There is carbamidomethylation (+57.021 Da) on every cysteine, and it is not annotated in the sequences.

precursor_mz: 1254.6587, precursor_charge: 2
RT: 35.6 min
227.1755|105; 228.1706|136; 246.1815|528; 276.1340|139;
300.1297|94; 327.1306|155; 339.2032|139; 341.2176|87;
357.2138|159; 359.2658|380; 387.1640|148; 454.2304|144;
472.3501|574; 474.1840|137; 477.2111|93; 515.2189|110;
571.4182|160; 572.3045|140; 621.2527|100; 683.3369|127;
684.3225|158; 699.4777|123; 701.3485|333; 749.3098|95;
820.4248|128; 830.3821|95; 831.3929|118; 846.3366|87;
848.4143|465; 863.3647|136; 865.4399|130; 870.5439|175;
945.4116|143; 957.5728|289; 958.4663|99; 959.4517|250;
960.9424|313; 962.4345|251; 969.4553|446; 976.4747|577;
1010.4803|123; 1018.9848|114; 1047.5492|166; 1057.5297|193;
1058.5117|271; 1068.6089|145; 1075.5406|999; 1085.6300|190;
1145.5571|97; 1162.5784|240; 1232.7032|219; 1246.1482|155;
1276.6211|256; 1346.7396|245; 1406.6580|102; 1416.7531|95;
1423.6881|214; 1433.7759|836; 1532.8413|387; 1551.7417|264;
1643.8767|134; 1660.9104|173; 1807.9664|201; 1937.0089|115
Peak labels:
| m/z | ion |
|---|---|
| 246.1815 | y2+ |
| 359.2658 | y3+ |
| 472.3501 | y4+ |
| 571.4182 | y5+ |
| 699.4777 | y6+ |
| 870.5439 | y8+ |
| 957.5728 | y9+ |
| 1085.6300 | y10+ |
| 1232.7032 | y11+ |
| 1346.7396 | y12+ |
| 1433.7759 | y13+ |
| 1532.8413 | y14+ |
| 1660.9104 | y15+ |
| 1807.9664 | y16+ |
| 1937.0089 | y17+ |
| 228.1706 | b2+ |
| 357.2138 | b3+ |
| 572.3045 | b5+ |
| 701.3485 | b6+ |
| 848.4143 | b7+ |
| 976.4747 | b8+ |
| 1075.5406 | b9+ |
| 1162.5784 | b10+ |
| 1276.6211 | b11+ |
| 1423.6881 | b12+ |
| 1551.7417 | b13+ |
| 969.4553 | b17++ |
| 1018.9848 | b18++ |
| 1068.6089 | y10-NH3+ |
| 1416.7531 | y13-NH3+ |
| 1643.8767 | y15-NH3+ |
| 339.2032 | b3-H2O+ |
| 454.2304 | b4-NH3+ |
| 683.3369 | b6-H2O+ |
| 684.3225 | b6-NH3+ |
| 831.3929 | b7-NH3+ |
| 958.4663 | b8-H2O+ |
| 959.4517 | b8-NH3+ |
| 1057.5297 | b9-H2O+ |
| 1058.5117 | b9-NH3+ |
| 1145.5571 | b10-NH3+ |
| 1406.6580 | b12-NH3+ |
| 960.9424 | b17-NH3++ |
| 1010.4803 | b18-NH3++ |
| 820.4248 | a7+ |
| 1047.5492 | a9+ |
| 1246.1482 | parent-NH3++ |
| 227.1755 | internal LI |
| 276.1340 | internal FQ |
| 300.1297 | internal GNQ |
| 341.2176 | internal QVL |
| 387.1640 | internal QSGN |
| 474.1840 | internal ENTE |
| 477.2111 | internal SNFQ |
Best hit: KVENTEFQVSNFQSGNQVLIVK
Estimated confidence: very strong, 99%
Other possibilities: none close
Mods: none
Elemental formula: C111H178N30O36
Calculated monoisotopic mass: 2507.3020 Da
Precursor error: +0.3 ppm
Matched intensity: 91%
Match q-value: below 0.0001
Source protein: T9SS sorting signal type C domain-containing protein (Fjoh_0803, A5FLT3)
Protein's organism: Flavobacterium johnsoniae
Measured neutral mass: 2507.303 Da

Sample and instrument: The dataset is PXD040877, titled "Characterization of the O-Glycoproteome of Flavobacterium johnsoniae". Source species: Flavobacterium johnsoniae UW101. The study characterises the O-glycoproteome of the gliding Bacteroidota bacterium Flavobacterium johnsoniae, identifying glycosylation sites and the major glycan structure. Cells were fractionated into membrane (cell envelope), soluble and culture fluid fractions. Each fraction was separated by SDS-PAGE into 12 bands and analysed. Sample conditions: strain: UW101; extract: SDS-PAGE gel bands, trypsin digest. Peptides were produced with trypsin as the protease. The instrument was Orbitrap Fusion Lumos.